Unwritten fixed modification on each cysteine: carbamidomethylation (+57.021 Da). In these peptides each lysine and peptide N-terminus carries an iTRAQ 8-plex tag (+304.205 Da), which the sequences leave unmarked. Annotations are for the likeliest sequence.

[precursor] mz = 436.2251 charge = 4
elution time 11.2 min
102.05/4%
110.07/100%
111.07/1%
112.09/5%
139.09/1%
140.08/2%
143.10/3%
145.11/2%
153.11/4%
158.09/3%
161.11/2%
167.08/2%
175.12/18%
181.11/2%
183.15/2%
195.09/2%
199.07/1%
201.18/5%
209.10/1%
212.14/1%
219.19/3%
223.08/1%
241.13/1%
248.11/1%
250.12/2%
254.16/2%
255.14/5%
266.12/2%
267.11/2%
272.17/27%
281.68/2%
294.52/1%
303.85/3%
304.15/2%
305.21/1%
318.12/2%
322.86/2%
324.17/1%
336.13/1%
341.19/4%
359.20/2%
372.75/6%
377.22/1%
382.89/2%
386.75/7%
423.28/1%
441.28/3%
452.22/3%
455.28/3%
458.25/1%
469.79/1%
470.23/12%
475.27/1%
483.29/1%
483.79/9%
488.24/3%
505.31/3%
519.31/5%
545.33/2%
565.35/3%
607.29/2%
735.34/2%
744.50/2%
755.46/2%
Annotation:
175.12	y1
272.17	y2
281.68	b2++
386.75	b4++
455.28	b5++
303.85	b5+++
483.79	b6++
322.86	b6+++
519.31	b7++
158.09	y1-NH3
254.16	y2-H2O
255.14	y2-NH3
341.19	y3-H3PO4
470.23	y4-H3PO4
607.29	y5-H3PO4
304.15	y5-H3PO4++
735.34	y7-H3PO4
545.33	b2-NH3
755.46	b4-NH3
475.27	b6-NH3++
181.11	AH-CO internal
209.10	AH internal
266.12	HGA internal
267.11	HE internal
102.05	imm E
110.07	imm H
112.09	imm R-NH3
305.21	intact tag
Candidate peptides:
* TRPLHGAHES[Phospho]PR	0.99
Mods: phosphorylation on S10 | Chemical formula: C64[13C]7H117N25[15N]O23P | Intensity explained: 75% | Bonds covered: 7 of 11 | Precursor neutral mass: 1740.871 Da

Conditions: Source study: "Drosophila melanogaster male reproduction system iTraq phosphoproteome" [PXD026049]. The analysed material came from Drosophila melanogaster. Proteins were proteolysed with trypsin. Spectra were recorded on Q Exactive HF using HCD fragmentation.